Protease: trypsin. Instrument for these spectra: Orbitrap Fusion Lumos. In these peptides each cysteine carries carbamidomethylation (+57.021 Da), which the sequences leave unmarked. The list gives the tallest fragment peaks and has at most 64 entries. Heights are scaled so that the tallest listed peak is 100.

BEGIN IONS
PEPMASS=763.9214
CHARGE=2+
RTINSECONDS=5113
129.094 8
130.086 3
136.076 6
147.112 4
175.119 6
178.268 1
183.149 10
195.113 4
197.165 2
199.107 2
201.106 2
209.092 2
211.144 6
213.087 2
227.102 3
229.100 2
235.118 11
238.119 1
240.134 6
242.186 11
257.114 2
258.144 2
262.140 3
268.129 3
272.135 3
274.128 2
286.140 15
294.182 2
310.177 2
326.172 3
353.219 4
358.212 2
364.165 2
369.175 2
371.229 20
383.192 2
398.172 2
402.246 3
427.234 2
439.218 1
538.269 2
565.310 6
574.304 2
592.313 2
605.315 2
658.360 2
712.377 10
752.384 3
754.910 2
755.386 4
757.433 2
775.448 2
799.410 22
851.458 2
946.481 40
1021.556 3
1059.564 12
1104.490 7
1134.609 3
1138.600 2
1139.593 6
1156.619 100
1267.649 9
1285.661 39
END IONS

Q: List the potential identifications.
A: LKEPIFSFYINR
Match probability: 0.99

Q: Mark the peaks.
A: 175.119 y1 +R | 402.246 y3 +IN | 565.310 y4 +Y | 712.377 y5 +F | 799.410 y6 +S | 946.481 y7 +F | 1059.564 y8 +I | 1156.619 y9 +P | 1285.661 y10 +E | 242.186 b2 +LK | 371.229 b3 +E | 272.135 y2-NH3 | 1138.600 y9-H2O | 1139.593 y9-NH3 | 1267.649 y10-H2O | 353.219 b3-H2O | 183.149 int PI-CO | 199.107 int EP-CO | 209.092 int EP-H2O | 211.144 int PI | 227.102 int EP | 240.134 int KE-H2O | 258.144 int KE | 358.212 int PIF | 398.172 int SFY | 538.269 int FYIN | 592.313 int PIFSF | 136.076 imm. Y

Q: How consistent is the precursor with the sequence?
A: That is an error of -0.7 ppm, since the calculated m/z is 763.9219.

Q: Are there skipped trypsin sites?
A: After K2; 1 in total.